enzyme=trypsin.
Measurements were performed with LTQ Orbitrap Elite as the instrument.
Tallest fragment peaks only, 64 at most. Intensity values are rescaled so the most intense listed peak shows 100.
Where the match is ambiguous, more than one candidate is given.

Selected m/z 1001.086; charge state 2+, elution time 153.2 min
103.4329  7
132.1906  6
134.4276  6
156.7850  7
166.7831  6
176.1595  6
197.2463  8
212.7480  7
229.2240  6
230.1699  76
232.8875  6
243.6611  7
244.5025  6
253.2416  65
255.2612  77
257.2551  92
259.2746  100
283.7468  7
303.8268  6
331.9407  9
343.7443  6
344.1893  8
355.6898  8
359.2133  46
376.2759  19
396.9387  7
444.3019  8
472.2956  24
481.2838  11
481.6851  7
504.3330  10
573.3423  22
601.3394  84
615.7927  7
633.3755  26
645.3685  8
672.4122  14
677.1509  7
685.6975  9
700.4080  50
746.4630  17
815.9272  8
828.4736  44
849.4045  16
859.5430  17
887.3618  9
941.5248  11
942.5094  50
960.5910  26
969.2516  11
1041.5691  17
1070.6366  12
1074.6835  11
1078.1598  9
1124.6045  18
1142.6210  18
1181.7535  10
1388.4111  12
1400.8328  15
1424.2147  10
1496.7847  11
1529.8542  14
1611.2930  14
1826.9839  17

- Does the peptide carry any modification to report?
  Yes. Modification entry: a TMT 6/10/11-plex tag on the N-terminus and a TMT 6/10/11-plex tag on K13.

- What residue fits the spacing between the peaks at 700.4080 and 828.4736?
  Subtraction gives 128.0656, which matches the residue mass of glutamine (Q) (128.0586).

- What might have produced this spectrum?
  (tmt)-ELEVQNVTLLEQK(tmt)
Confidence in the match: 0.99

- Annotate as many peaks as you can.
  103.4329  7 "?"
132.1906  6 "?"
134.4276  6 "?"
156.7850  7 "?"
166.7831  6 "?"
176.1595  6 "?"
197.2463  8 "?"
212.7480  7 "?"
229.2240  6 "?"
230.1699  76 "whole tag"
232.8875  6 "?"
243.6611  7 "?"
244.5025  6 "?"
253.2416  65 "?"
255.2612  77 "?"
257.2551  92 "?"
259.2746  100 "?"
283.7468  7 "?"
303.8268  6 "?"
331.9407  9 "?"
343.7443  6 "?"
344.1893  8 "?"
355.6898  8 "?"
359.2133  46 "b1"
376.2759  19 "y1"
396.9387  7 "?"
444.3019  8 "a2"
472.2956  24 "b2"
481.2838  11 "?"
481.6851  7 "?"
504.3330  10 "y2"
573.3423  22 "a3"
601.3394  84 "b3"
615.7927  7 "?"
633.3755  26 "y3"
645.3685  8 "?"
672.4122  14 "a4"
677.1509  7 "?"
685.6975  9 "?"
700.4080  50 "b4"
746.4630  17 "y4"
815.9272  8 "?"
828.4736  44 "b5"
849.4045  16 "?"
859.5430  17 "y5"
887.3618  9 "?"
941.5248  11 "?"
942.5094  50 "b6"
960.5910  26 "y6"
969.2516  11 "?"
1041.5691  17 "b7"
1070.6366  12 "?"
1074.6835  11 "?"
1078.1598  9 "?"
1124.6045  18 "b8-H2O"
1142.6210  18 "b8"
1181.7535  10 "?"
1388.4111  12 "?"
1400.8328  15 "y10"
1424.2147  10 "?"
1496.7847  11 "?"
1529.8542  14 "?"
1611.2930  14 "?"
1826.9839  17 "?"